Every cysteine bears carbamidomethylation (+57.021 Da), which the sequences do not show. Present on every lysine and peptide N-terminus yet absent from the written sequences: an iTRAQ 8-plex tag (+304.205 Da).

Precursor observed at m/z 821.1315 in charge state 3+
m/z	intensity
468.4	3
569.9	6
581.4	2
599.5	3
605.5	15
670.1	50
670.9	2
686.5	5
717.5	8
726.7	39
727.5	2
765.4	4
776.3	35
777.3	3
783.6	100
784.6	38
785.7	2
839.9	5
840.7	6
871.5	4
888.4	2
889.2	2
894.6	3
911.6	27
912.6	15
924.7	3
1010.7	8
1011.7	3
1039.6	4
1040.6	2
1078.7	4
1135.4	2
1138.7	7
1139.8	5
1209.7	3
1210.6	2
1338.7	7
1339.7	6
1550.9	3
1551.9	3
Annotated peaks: [(599.5, "y5"), (686.5, "y6 +S"), (783.6, "y7 +P"), (911.6, "y8 +Q"), (1010.7, "y9 +V"), (468.4, "b1 +Y"), (581.4, "b2 +L"), (924.7, "b5 +TLE"), (1039.6, "b6 +D"), (1138.7, "b7 +V"), (1209.7, "b8 +A"), (605.5, "b8++"), (1338.7, "b9 +E"), (670.1, "b9++"), (726.7, "b10++ +L"), (1550.9, "b11 +V"), (776.3, "b11++"), (839.9, "b12++ +Q"), (765.4, "y7-H2O"), (894.6, "y8-NH3"), (717.5, "b10-H2O++"), (1078.7, "b17-H2O++"), (784.6, "y7 isotope"), (912.6, "y8 isotope"), (1040.6, "b6 isotope"), (1139.8, "b7 isotope"), (1210.6, "b8 isotope"), (1339.7, "b9 isotope"), (1551.9, "b11 isotope")]
Possible sequences: {"YLTLEDVAELVQPSPLTLR": "99%"}
PTMs: only the fixed ones
Molecular formula: C105[13C]7H185N26[15N]O34
Calculated monoisotopic mass: 2460.3782 Da
Error: -2.3 ppm
Bond coverage: 12 of 18
From protein: Tripeptidyl-peptidase 1 (Tpp1, Q9EQV6)
Location: 79-97
Measured neutral mass: 2460.373 Da

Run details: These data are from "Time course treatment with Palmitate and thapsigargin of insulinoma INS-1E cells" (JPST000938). Species sampled: Rattus rattus. Sample details: material: INS-1E insulinoma cells; strain: INS-1E. Digestion of the proteins employed trypsin. These are CID spectra acquired on LTQ Orbitrap Velos. Fragment m/z values are accurate only to about 0.5.